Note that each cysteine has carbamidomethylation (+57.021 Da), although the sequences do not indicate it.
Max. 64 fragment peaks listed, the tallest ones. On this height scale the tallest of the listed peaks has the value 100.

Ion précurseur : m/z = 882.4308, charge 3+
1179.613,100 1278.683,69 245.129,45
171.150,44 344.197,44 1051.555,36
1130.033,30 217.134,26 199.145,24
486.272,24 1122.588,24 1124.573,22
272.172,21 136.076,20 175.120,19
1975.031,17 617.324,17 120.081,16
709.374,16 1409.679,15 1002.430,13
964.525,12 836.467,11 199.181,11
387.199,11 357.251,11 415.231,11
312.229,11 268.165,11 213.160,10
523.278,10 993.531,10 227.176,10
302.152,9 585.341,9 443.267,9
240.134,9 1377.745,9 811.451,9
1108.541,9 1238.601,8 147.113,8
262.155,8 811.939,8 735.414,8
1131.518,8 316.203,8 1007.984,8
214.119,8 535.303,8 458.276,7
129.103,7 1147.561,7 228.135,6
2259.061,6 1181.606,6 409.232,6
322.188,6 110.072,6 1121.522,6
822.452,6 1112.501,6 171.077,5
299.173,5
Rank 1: VVSTPFGINGLECYDGNLSVNHPR [90%]
Modified residues: only the fixed ones; Calculated monoisotopic mass: 2644.2704 Da; Mass error: +0.1 ppm; Share of listed intensity explained: 28%; Cleavages seen: 11 of 23; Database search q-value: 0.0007; From protein: Uncharacterized protein (Tb11.47.0007, Q387B0); Measured neutral mass: 2644.271 Da
Peak annotations: 110.072 imm(H) | 120.081 imm(F) | 136.076 imm(Y) | 171.150 a2 | 175.120 y1 | 199.145 b2 | 268.165 b3-H2O | 272.172 y2 | 302.152 internal PFG | 409.232 y3 | 523.278 y4 | 709.374 y6 | 822.452 y7 | 993.531 y9 | 1007.984 y18++ | 1108.541 y10 | 1121.522 y20-NH3++ | 1130.033 y20++ | 2259.061 y20

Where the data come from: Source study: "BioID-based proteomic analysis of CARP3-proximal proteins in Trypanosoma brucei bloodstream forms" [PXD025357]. Origin (species): Trypanosoma brucei. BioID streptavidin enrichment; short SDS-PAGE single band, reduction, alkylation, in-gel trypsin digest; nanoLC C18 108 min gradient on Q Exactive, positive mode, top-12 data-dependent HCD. Protease for the digest: trypsin. For these measurements the instrument was Q Exactive. The software merged each recognised isotope cluster into one peak at charge 1.